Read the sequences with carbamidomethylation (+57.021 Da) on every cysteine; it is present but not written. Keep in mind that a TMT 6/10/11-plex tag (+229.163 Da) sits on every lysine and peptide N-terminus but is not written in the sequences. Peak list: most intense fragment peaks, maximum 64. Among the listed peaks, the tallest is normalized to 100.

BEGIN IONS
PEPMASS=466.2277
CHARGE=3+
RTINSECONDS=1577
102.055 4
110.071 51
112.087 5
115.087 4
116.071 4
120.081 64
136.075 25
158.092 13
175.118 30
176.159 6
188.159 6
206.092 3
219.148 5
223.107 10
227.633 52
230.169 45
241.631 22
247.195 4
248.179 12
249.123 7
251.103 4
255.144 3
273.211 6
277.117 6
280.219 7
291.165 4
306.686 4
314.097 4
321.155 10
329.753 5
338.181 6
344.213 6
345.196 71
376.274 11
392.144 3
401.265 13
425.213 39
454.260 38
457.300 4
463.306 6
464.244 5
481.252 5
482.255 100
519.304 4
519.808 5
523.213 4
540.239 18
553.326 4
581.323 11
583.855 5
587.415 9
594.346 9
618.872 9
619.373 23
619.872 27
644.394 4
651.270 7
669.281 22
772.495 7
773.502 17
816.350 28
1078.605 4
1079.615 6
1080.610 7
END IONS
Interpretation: DHVFEDSYR
Probability: 0.99
Competing matches: none in contention
Modifications: only the fixed ones
Precursor mass error: -0.7 ppm
Intensity explained: 68%
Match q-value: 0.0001
Species: Homo sapiens
Annotation: 482.255 b2, 345.196 b1, 120.081 imm F, 110.071 imm H, 230.169 cleaved tag, 425.213 y3, 454.260 a2, 175.118 y1, 816.350 y6, 136.075 imm Y, 669.281 y5, 241.631 b2^2, 540.239 y4, 158.092 y1-NH3, 581.323 b3, 321.155 y2-NH3, 223.107 int SY-CO, 249.123 int FE-CO, 651.270 y5-H2O, 277.117 int FE, 338.181 y2, 112.087 imm R-NH3, 464.244 b2-H2O, 553.326 a3, 523.213 y4-NH3, 291.165 b3^2, 102.055 imm E, 251.103 int SY, 392.144 int FED

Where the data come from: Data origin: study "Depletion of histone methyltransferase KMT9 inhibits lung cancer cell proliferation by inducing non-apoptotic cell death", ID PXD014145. Species: Homo sapiens. The study asks what the histone methyltransferase KMT9 does in lung cancer cells. A549 lung adenocarcinoma cells were transfected with control siRNA or siRNA against KMT9alpha (4 replicates each), and proteomes were compared by TMT multiplexing alongside RNA-Seq and functional assays. Cells lysed in RapiGest/HEPES, reduced (DTT), alkylated (iodoacetamide), two-step trypsin digestion, iST desalting, TMT-10plex labelling, high-pH reversed-phase fractionation; nanoLC C18 on Q Exactive Plus, DDA top-10. The peptides result from digestion with trypsin. Fragmentation used: HCD.